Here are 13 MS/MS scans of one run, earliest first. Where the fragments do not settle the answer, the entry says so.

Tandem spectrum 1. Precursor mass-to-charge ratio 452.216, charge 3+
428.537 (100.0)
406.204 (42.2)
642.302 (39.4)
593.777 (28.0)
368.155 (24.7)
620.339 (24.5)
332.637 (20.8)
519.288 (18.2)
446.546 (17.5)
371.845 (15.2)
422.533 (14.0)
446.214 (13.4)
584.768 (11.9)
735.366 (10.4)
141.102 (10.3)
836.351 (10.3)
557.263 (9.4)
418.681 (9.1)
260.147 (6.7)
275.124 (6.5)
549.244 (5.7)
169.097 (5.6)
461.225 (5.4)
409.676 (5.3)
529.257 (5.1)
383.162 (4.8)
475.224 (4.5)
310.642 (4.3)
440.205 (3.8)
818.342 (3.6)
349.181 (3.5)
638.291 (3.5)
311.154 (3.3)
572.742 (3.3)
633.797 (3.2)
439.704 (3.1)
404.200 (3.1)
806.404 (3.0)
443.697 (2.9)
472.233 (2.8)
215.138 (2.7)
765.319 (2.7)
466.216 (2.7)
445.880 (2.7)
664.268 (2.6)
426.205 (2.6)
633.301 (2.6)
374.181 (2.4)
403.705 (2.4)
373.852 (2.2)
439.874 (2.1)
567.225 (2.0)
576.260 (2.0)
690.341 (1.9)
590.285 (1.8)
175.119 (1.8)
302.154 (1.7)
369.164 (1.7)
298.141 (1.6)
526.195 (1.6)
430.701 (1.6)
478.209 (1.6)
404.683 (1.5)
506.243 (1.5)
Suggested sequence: APENHADTIGSSR
Chance of being right: 0.99
PTMs: none
Molecular formula: C54H87N19O22
Matched intensity: 78%
Annotated peaks: y12^3 428.537 | y4 406.204 | y12^2 642.302 | y11^2 593.777 | b7^2 368.155 | y6 620.339 | y5 519.288 | p-NH3^3 446.546 | p-H2O^3 446.214 | y11-H2O^2 584.768 | y7 735.366 | a2 141.102 | b8 836.351 | b8^2 418.681 | y5^2 260.147 | b5^2 275.124 | b5 549.244 | b2 169.097 | b8-H2O^2 409.676 | y10^2 529.257 | b9^2 475.224 | b6^2 310.642 | b8-H2O 818.342 | y3 349.181 | y12-NH3^2 633.797 | y8 806.404 | y9^2 472.233 | internal TI 215.138 | b9-H2O^2 466.216 | internal PENHAD 664.268 | y12-H2O^2 633.301 | y8^2 403.705 | y1 175.119 | y6-NH3^2 302.154 | b3 298.141

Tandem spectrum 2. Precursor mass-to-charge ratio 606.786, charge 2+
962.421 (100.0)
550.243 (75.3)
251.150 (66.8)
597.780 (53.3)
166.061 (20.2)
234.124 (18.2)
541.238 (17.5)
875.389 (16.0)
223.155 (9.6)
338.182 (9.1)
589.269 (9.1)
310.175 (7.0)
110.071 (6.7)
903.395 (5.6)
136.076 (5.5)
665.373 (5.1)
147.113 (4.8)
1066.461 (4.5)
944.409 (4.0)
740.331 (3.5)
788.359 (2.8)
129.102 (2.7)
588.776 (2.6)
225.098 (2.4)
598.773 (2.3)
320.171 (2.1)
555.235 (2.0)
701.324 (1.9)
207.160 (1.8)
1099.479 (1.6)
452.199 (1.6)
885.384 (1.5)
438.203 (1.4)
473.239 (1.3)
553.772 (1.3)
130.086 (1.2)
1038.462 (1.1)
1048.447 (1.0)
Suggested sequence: IHSSSNNYYK
Chance of being right: 0.99
PTMs: none
Molecular formula: C53H77N15O18
Matched intensity: 87%
Annotated peaks: y8 962.421 | y9^2 550.243 | b2 251.150 | p-H2O^2 597.780 | y9-H2O^2 541.238 | y7 875.389 | a2 223.155 | b3 338.182 | y2 310.175 | Imm-H 110.071 | b8 903.395 | Imm-Y 136.076 | y1 147.113 | b9 1066.461 | y8-H2O 944.409 | b7 740.331 | y6 788.359 | y1-H2O 129.102 | internal HS 225.098 | b3-H2O 320.171 | y5 701.324 | y9 1099.479 | b8^2 452.199 | b8-H2O 885.384 | y7^2 438.203 | y3 473.239 | y1-NH3 130.086 | a9 1038.462 | b9-H2O 1048.447

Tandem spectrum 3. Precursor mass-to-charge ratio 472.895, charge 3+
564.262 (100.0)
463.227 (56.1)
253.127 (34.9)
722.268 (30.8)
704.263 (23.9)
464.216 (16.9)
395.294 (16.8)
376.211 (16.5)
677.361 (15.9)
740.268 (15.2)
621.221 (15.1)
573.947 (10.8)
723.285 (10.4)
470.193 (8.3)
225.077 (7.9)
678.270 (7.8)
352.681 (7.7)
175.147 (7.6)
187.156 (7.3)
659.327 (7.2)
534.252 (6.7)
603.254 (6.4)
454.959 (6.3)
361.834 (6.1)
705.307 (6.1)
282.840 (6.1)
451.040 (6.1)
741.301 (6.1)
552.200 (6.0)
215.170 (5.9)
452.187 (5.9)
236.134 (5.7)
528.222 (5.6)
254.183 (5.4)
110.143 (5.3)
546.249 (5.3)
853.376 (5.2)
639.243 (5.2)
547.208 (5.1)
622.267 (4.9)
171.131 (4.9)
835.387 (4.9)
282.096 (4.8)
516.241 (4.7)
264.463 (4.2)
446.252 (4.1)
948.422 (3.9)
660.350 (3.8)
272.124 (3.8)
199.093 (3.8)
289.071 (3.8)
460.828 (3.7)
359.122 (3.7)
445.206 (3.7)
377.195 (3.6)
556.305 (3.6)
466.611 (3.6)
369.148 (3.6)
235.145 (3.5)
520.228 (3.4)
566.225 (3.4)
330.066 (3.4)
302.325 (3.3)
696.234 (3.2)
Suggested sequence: DHPTTSTLTSSNR
Chance of being right: 0.60
Annotated peaks: y4 463.227 | y6 677.361 | b8-H2O 835.387

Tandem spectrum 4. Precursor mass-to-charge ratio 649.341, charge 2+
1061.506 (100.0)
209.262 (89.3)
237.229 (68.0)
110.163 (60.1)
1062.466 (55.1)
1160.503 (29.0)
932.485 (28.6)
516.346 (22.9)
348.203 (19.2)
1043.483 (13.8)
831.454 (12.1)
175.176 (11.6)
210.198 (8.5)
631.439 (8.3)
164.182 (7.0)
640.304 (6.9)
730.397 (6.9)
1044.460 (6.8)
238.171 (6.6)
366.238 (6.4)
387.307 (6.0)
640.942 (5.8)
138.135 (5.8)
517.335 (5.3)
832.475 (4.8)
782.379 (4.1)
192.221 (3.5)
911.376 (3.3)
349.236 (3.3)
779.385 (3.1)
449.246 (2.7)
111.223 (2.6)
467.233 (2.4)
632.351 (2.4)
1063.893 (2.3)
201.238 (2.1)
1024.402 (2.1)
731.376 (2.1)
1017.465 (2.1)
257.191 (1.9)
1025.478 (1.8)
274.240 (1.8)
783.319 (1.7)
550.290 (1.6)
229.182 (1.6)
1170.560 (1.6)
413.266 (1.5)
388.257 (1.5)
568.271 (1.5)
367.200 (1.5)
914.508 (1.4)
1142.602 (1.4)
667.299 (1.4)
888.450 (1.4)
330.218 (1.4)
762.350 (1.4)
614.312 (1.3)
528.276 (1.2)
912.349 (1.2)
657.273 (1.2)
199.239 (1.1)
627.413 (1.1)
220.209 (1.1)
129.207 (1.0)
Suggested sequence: HVETTVDELVR
Chance of being right: 0.90
PTMs: none
Molecular formula: C55H92N16O20
Matched intensity: 5%
Annotated peaks: y7 831.454 | y6 730.397 | b7 782.379 | b4 467.233 | b5 568.271 | y8-H2O 914.508 | y10-H2O 1142.602 | y5-NH3 614.312

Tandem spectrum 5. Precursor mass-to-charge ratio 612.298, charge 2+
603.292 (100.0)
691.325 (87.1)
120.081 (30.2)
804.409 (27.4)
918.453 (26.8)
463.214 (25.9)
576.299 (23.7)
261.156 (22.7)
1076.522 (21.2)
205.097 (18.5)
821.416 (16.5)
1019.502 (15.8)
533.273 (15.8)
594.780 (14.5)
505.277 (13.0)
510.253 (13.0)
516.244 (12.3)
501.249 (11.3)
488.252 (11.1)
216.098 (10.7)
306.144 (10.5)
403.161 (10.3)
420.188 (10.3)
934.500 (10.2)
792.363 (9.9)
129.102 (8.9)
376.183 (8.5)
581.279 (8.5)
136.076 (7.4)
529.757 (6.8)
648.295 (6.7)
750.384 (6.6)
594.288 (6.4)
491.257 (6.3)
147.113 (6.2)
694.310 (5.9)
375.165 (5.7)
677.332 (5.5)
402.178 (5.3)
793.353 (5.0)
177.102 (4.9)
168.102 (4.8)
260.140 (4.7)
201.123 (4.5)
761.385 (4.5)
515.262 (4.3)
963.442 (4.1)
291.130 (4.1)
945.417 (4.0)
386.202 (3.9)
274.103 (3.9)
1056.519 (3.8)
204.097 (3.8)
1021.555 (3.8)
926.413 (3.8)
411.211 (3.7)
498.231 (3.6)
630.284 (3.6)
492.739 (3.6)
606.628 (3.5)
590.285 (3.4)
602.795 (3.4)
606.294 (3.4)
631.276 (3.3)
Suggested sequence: FGTNIDLSDNK
Chance of being right: 0.99
PTMs: none
Molecular formula: C52H82N14O20
Matched intensity: 76%
Annotated peaks: p-H2O^2 603.292 | y6 691.325 | Imm-F 120.081 | y7 804.409 | y8 918.453 | y4 463.214 | y5 576.299 | y2 261.156 | y10 1076.522 | b2 205.097 | y9 1019.502 | b5 533.273 | a5 505.277 | y9^2 510.253 | b5-NH3 516.244 | y9-H2O^2 501.249 | internal TN 216.098 | b3 306.144 | b4-NH3 403.161 | b4 420.188 | y1-H2O 129.102 | y3 376.183 | y10-H2O^2 529.757 | b6 648.295 | y1 147.113 | b4-H2O 402.178 | a2 177.102 | internal LS 201.123 | b7 761.385 | b5-H2O 515.262 | b9 963.442 | internal GTNI 386.202 | b6-H2O 630.284 | b6-NH3 631.276

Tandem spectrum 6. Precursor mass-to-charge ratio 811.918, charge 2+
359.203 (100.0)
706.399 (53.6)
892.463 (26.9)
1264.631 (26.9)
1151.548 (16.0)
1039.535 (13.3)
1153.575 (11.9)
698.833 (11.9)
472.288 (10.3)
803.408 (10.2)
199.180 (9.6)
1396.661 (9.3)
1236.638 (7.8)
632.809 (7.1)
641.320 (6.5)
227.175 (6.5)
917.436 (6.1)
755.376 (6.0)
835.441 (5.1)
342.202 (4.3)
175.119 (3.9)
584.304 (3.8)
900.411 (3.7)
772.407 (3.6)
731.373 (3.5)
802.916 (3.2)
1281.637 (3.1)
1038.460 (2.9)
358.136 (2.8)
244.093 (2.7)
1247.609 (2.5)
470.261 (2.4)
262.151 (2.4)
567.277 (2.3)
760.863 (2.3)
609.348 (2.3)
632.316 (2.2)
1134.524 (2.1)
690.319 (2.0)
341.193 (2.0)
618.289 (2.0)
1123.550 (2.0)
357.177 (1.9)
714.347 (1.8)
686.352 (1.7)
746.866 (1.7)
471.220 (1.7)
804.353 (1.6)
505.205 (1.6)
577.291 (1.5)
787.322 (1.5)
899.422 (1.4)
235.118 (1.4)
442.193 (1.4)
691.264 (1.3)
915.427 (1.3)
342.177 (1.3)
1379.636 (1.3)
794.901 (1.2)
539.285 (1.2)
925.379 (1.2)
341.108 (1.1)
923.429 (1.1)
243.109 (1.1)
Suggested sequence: ILDQNFGEPHIPSR
Chance of being right: 0.99
PTMs: none
Molecular formula: C72H111N21O22
Matched intensity: 93%
Annotated peaks: y3 359.203 | y6 706.399 | y8 892.463 | b11 1264.631 | b10 1151.548 | y9 1039.535 | y10 1153.575 | y12^2 698.833 | y4 472.288 | p-NH3^2 803.408 | a2 199.180 | y12 1396.661 | a11 1236.638 | y11^2 641.320 | b2 227.175 | b8 917.436 | y13^2 755.376 | y7 835.441 | b3 342.202 | y1 175.119 | b5 584.304 | b8-NH3 900.411 | b6 731.373 | p-H2O^2 802.916 | y11 1281.637 | internal DQN 358.136 | internal DQ 244.093 | b11-NH3 1247.609 | b4 470.261 | y2 262.151 | b5-NH3 567.277 | y5 609.348 | y11-H2O^2 632.316 | b10-NH3 1134.524 | y12-NH3^2 690.319 | y3-H2O 341.193 | a10 1123.550 | internal LDQ 357.177 | b6-NH3 714.347 | y13-NH3^2 746.866 | internal LDQN 471.220 | internal DQNF 505.205 | y10^2 577.291 | b8-H2O 899.422 | internal PH 235.118 | y3-NH3 342.177 | y12-NH3 1379.636 | internal QN 243.109

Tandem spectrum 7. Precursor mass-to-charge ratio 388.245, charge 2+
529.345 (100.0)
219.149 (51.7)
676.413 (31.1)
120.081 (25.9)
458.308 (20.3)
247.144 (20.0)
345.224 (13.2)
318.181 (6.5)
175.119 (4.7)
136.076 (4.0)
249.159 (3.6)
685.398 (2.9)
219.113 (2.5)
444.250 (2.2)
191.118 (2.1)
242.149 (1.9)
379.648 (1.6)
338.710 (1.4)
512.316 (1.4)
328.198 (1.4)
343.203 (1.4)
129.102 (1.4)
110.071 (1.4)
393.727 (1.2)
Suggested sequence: VFALGLR
Chance of being right: 0.99
PTMs: none
Molecular formula: C37H62N10O8
Matched intensity: 94%
Annotated peaks: y5 529.345 | a2 219.149 | y6 676.413 | Imm-F 120.081 | y4 458.308 | b2 247.144 | y3 345.224 | b3 318.181 | y1 175.119 | internal FA 219.113 | internal FA-CO 191.118 | internal ALG 242.149 | y6^2 338.710 | y5-NH3 512.316 | y3-NH3 328.198

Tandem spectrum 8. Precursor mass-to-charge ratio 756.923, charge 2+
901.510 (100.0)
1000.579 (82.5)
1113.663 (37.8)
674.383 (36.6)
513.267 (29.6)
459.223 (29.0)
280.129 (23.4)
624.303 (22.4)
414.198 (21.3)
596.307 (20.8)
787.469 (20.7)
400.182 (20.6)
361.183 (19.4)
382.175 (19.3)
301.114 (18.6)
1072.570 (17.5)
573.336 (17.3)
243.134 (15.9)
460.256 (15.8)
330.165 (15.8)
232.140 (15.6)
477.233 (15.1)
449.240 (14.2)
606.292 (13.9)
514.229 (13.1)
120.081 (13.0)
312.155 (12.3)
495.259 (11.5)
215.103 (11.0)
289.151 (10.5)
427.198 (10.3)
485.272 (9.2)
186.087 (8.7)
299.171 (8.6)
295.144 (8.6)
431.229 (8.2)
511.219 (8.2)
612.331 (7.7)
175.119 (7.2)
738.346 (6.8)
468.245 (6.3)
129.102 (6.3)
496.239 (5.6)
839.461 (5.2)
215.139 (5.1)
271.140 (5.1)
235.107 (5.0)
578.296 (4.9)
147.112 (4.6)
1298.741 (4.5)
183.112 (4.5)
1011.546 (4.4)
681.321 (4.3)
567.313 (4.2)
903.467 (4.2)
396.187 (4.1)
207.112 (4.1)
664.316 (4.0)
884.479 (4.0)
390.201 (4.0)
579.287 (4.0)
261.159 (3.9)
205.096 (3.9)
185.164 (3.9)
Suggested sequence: VDGQLVNLTLVEGR
Chance of being right: 0.99
PTMs: none
Molecular formula: C65H113N19O22
Matched intensity: 60%
Annotated peaks: y8 901.510 | y9 1000.579 | y10 1113.663 | y6 674.383 | b5 513.267 | internal DGQL 414.198 | y7 787.469 | b4 400.182 | y3 361.183 | b4-H2O 382.175 | internal DGQ 301.114 | y5 573.336 | y4 460.256 | y2 232.140 | b5-H2O 495.259 | b2 215.103 | a5 485.272 | internal GQ 186.087 | internal GQL 299.171 | b6 612.331 | y1 175.119 | b5-NH3 496.239 | b8 839.461 | internal LT 215.139 | y12 1298.741 | y8-NH3 884.479

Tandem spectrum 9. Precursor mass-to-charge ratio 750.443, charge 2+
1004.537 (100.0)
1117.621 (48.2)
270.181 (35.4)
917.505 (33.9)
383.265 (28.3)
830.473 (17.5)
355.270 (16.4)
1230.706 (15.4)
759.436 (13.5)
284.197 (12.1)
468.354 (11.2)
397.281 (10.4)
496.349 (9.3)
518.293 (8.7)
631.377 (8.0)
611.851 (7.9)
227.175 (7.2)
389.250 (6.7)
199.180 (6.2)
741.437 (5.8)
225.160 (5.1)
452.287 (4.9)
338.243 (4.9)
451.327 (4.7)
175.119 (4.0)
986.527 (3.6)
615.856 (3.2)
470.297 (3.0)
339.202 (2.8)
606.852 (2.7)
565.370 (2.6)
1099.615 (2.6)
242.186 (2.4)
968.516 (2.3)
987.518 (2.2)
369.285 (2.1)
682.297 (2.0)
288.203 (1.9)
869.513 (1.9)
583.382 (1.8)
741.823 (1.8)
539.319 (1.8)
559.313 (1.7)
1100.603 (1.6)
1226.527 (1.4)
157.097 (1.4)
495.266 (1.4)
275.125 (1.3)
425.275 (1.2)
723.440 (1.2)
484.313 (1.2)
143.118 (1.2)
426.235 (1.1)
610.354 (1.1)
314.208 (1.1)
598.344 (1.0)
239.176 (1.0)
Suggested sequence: VGILLSSAQIETLR
Chance of being right: 0.99
PTMs: none
Molecular formula: C66H118N18O21
Matched intensity: 87%
Annotated peaks: y9 1004.537 | y10 1117.621 | b3 270.181 | y8 917.505 | b4 383.265 | y7 830.473 | a4 355.270 | y11 1230.706 | y6 759.436 | internal GIL 284.197 | a5 468.354 | internal GILL 397.281 | b5 496.349 | y4 518.293 | y5 631.377 | internal IL 227.175 | y3 389.250 | internal IL-CO 199.180 | y1 175.119 | y9-H2O 986.527 | y11^2 615.856 | y11-H2O^2 606.852 | b6-H2O 565.370 | y10-H2O 1099.615 | a3 242.186 | y9-NH3 987.518 | y2 288.203 | b9 869.513 | b6 583.382 | y10^2 559.313 | y10-NH3 1100.603 | b2 157.097 | b8-H2O 723.440 | internal LLS 314.208

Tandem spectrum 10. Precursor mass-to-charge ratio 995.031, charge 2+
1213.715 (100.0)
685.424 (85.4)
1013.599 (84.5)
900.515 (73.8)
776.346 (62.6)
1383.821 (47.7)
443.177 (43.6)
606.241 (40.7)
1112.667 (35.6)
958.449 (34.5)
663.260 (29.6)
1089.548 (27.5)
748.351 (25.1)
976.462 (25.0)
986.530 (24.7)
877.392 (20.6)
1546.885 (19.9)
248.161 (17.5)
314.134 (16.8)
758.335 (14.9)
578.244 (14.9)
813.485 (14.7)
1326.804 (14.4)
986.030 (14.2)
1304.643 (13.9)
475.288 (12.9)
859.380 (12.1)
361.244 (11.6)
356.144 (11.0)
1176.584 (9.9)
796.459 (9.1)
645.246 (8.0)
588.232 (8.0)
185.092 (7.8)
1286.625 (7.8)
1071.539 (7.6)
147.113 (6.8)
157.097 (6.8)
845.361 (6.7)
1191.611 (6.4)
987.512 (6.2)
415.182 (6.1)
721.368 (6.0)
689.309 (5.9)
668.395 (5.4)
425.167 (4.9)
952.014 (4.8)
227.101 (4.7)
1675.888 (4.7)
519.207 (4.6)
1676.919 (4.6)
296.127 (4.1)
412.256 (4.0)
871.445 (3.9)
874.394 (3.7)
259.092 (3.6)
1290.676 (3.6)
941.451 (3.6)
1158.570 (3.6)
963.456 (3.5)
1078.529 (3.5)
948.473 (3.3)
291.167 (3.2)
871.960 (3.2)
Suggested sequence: SPEEYGITVISQPLNLTK
Chance of being right: 0.98
PTMs: none
Molecular formula: C89H145N21O30
Matched intensity: 93%
Annotated peaks: y11 1213.715 | y6 685.424 | y9 1013.599 | y8 900.515 | b7 776.346 | y13 1383.821 | b4 443.177 | b5 606.241 | y10 1112.667 | b9-H2O 958.449 | b6 663.260 | b10 1089.548 | a7 748.351 | b9 976.462 | p-H2O^2 M+1 986.530 | b8 877.392 | y14 1546.885 | y2 248.161 | b3 314.134 | b7-H2O 758.335 | a5 578.244 | y7 813.485 | y12 1326.804 | p-H2O^2 986.030 | b12 1304.643 | y4 475.288 | b8-H2O 859.380 | y3 361.244 | internal PEE 356.144 | b11 1176.584 | y7-NH3 796.459 | b6-H2O 645.246 | b5-H2O 588.232 | b2 185.092 | b12-H2O 1286.625 | b10-H2O 1071.539 | y1 147.113 | a2 157.097 | a4 415.182 | y6-NH3 668.395 | b4-H2O 425.167 | internal PE 227.101 | internal PEEY 519.207 | b3-H2O 296.127 | internal EE 259.092 | b11-H2O 1158.570 | a9 948.473
Probably mixed in: LNGESSLVLQTQPWFSGK, 2+, precursor 996.01. Ions: y3 291.167 | y6 721.368 | y9 1078.529 | y10 1191.611 | y11 1290.676

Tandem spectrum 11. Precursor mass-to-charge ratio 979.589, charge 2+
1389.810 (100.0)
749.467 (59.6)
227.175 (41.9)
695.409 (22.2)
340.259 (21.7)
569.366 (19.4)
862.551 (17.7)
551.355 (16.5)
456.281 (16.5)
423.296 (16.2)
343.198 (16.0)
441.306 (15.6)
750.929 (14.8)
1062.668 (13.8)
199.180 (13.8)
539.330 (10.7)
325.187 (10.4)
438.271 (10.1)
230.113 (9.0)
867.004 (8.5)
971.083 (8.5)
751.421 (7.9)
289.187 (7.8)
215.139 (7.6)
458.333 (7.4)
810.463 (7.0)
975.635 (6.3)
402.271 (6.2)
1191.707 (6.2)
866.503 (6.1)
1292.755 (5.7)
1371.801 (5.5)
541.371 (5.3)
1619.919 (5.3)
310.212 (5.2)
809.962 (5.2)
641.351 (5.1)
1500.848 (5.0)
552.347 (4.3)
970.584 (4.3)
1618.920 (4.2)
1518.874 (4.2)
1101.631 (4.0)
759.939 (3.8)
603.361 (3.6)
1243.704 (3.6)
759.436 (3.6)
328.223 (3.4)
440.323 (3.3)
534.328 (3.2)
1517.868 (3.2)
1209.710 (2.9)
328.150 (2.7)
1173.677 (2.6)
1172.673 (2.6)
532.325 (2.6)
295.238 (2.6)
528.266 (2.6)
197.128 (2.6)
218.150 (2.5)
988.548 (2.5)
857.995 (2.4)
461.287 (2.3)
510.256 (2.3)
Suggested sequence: LLLTQPTESIIPIHLAAK
Chance of being right: 0.99
PTMs: none
Molecular formula: C91H156N22O25
Matched intensity: 91%
Annotated peaks: y13 1389.810 | y7 749.467 | b2 227.175 | y13^2 695.409 | b3 340.259 | b5 569.366 | y8 862.551 | b5-H2O 551.355 | internal LLTQ 456.281 | b4-H2O 423.296 | internal LTQ 343.198 | b4 441.306 | y14-NH3^2 750.929 | y10 1062.668 | a2 199.180 | y5 539.330 | internal LTQ-H2O 325.187 | internal TQ 230.113 | y16^2 M+1 867.004 | p-NH3^2 971.083 | y3 289.187 | internal LT 215.139 | y15^2 M+1 810.463 | y9 975.635 | y4 402.271 | y11 1191.707 | y16^2 866.503 | y12 1292.755 | y13-H2O 1371.801 | a5 541.371 | y15 M+1 1619.919 | internal LLT-H2O 310.212 | y15^2 809.962 | internal PTESII 641.351 | y14-NH3 1500.848 | p-H2O^2 970.584 | y15 1618.920 | y14 M+1 1518.874 | y14^2 M+1 759.939 | internal PIHLAA 603.361 | y14^2 759.436 | internal LLT 328.223 | y14 1517.868 | b11 1209.710 | internal PTE 328.150 | internal PIHLA 532.325 | internal PTESI 528.266 | internal LT-H2O 197.128 | y2 218.150 | y16-NH3^2 857.995 | internal IPIH 461.287

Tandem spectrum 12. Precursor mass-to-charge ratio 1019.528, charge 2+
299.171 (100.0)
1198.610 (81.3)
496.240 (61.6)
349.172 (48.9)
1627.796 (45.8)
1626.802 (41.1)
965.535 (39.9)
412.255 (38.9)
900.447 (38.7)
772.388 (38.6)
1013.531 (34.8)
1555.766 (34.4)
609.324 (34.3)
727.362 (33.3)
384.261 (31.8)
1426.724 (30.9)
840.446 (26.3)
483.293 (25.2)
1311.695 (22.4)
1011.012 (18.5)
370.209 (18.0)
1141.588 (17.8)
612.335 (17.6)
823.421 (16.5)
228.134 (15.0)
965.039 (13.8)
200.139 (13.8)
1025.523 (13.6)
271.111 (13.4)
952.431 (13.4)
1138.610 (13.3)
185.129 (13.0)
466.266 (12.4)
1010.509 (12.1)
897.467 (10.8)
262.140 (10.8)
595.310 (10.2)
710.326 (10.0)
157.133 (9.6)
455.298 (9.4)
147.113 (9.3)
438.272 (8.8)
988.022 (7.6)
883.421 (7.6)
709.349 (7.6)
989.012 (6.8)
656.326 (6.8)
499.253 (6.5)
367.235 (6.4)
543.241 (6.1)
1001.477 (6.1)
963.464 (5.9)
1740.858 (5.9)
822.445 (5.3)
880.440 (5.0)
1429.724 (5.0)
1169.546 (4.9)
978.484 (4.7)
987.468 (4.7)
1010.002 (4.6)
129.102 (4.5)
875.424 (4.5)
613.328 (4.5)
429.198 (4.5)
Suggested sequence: ALNIAEDLGQIQYLFSDK
Chance of being right: 0.99
PTMs: none
Molecular formula: C92H144N22O30
Matched intensity: 84%
Annotated peaks: b3 299.171 | y10 1198.610 | y4 496.240 | y3 349.172 | y14 M+1 1627.796 | y14 1626.802 | b4 412.255 | y7 900.447 | y6 772.388 | y8 1013.531 | y13 1555.766 | y5 609.324 | b7 727.362 | a4 384.261 | y12 1426.724 | b8 840.446 | b5 483.293 | y11 1311.695 | p-NH3^2 1011.012 | internal QIQ 370.209 | y9 1141.588 | b6 612.335 | b8-NH3 823.421 | internal LN 228.134 | internal LN-CO 200.139 | b10 1025.523 | b11 1138.610 | b2 185.129 | b5-NH3 466.266 | b9 897.467 | y2 262.140 | b6-NH3 595.310 | a2 157.133 | a5 455.298 | y1 147.113 | y7-NH3 883.421 | b7-H2O 709.349 | b9-NH3 880.440 | b13 1429.724 | y1-H2O 129.102 | internal IAED 429.198

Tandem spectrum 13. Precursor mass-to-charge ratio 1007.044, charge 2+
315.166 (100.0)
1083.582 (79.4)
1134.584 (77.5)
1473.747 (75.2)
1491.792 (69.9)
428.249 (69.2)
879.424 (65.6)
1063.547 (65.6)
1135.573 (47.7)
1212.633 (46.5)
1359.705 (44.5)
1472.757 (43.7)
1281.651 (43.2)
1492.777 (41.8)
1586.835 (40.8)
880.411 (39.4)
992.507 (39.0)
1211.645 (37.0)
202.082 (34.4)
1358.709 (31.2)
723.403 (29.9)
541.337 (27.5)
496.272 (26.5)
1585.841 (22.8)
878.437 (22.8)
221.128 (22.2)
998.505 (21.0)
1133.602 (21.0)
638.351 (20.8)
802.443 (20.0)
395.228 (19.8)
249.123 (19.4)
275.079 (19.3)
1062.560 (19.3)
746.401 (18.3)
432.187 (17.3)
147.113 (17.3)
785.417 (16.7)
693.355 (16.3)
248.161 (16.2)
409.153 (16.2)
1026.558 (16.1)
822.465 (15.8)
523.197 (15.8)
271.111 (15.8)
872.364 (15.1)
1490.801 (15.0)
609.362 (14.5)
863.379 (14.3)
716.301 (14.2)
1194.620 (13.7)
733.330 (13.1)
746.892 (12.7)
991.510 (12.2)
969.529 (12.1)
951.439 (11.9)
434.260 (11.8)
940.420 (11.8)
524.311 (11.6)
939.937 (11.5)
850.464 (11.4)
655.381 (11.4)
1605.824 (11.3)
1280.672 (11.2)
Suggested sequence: SNLLLNFQGGFVNLTFTK
Chance of being right: 0.99
PTMs: none
Molecular formula: C94H145N23O26
Matched intensity: 43%
Annotated peaks: b3 315.166 | y10 1083.582 | b4 428.249 | y12 M+1 1359.705 | y13 1472.757 | y14 M+1 1586.835 | y11 1211.645 | b2 202.082 | y12 1358.709 | y6 723.403 | b5 541.337 | y4 496.272 | y14 1585.841 | b6-NH3 638.351 | b7 802.443 | y3 395.228 | y1 147.113 | b7-NH3 785.417 | y2 248.161 | y9 1026.558 | y7 822.465 | y5 609.362 | y11-NH3 1194.620 | y8 969.529 | b5-NH3 524.311 | b6 655.381

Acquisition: Sample details: run type: standard. Fragmentation = HCD. Source: synthetic peptides.